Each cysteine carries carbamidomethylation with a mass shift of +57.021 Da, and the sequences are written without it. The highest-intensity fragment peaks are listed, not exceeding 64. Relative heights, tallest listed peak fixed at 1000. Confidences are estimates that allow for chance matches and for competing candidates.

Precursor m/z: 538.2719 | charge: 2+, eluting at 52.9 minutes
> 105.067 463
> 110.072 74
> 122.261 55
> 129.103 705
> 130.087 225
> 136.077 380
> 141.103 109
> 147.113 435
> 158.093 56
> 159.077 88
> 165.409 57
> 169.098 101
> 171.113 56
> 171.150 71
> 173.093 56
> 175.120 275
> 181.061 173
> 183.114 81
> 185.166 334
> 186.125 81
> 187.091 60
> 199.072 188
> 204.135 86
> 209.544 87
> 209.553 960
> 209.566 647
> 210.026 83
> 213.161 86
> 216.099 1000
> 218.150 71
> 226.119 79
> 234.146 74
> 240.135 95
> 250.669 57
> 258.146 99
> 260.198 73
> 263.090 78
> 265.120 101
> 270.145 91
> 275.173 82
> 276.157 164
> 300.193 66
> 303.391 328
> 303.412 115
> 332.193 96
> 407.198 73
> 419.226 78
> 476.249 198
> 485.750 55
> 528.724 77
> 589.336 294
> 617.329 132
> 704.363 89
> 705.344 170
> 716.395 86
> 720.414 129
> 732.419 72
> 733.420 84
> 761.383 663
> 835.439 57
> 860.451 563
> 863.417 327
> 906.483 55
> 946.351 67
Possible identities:
* SQVGDLGSGAGK (prob. 0.90)
Modified residues: none
Chemical formula: C43H74N14O18
Calculated monoisotopic mass: 1074.5306 Da
Intensity explained: 41%
Backbone bonds with an ion: 10 of 11
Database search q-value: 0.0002
Fragment ions:
129.103	y1-H2O
130.087	y1-NH3
147.113	y1
186.125	y2-H2O
199.072	b2-NH3
204.135	y2
216.099	b2
258.146	y3-NH3
275.173	y3
332.193	y4
419.226	y5
476.249	y6
485.750	y11-H2O²⁺
589.336	y7
704.363	y8
761.383	y9
860.451	y10

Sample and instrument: The sample was prepared from Drosophila melanogaster. The study maps mitochondrial protein methylation in Drosophila larvae using stable isotope labelling of amino acids in flies (methyl-SILAF) on holidic food. These runs appear to test whether folate species contribute methyl groups to proteins: larvae were fed heavy-labelled serine and total lysates were compared with a background run. Protease: trypsin. Peptide fragmentation: HCD.